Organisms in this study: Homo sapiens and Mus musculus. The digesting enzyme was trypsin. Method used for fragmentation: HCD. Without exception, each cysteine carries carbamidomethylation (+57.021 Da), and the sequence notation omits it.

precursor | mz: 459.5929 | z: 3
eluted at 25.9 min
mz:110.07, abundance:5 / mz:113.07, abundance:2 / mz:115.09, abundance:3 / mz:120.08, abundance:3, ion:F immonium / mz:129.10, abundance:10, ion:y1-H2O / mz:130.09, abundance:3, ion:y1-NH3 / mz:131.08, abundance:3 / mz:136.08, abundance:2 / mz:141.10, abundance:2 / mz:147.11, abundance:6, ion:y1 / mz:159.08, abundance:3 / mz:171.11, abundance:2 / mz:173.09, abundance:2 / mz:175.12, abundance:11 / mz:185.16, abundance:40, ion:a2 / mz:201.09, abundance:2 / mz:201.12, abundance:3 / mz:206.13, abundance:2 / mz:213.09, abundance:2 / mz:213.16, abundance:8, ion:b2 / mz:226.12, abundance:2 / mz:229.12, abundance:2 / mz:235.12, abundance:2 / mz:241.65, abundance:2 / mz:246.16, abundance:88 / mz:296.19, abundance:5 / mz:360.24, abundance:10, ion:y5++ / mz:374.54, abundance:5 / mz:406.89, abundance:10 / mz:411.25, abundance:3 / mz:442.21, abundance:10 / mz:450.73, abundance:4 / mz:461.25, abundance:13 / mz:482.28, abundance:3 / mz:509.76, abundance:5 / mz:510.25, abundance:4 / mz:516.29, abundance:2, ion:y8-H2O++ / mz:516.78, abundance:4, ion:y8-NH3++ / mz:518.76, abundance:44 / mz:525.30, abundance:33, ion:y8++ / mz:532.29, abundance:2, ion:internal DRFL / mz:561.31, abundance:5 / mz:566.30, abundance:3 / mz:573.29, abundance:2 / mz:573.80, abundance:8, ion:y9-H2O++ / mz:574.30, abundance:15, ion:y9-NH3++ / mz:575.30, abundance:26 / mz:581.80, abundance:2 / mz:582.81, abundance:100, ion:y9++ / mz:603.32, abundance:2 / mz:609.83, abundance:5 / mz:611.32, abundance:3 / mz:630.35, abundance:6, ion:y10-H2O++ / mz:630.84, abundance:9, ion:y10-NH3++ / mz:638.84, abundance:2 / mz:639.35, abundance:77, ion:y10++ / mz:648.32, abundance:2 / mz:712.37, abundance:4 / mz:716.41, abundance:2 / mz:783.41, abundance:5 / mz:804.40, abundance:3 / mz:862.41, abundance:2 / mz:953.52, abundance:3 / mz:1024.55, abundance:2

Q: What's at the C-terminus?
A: Residue: lysine (K).

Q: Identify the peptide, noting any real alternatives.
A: VLDTNDRFLRK, probability 99%

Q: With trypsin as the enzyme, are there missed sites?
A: Yes, 2; the enzyme did not cut after R7 and R10.

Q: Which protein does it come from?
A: C-1-tetrahydrofolate synthase, cytoplasmic (MTHFD1, P11586, Homo sapiens), residues 533 to 543; number of other genes with the same peptide: 3.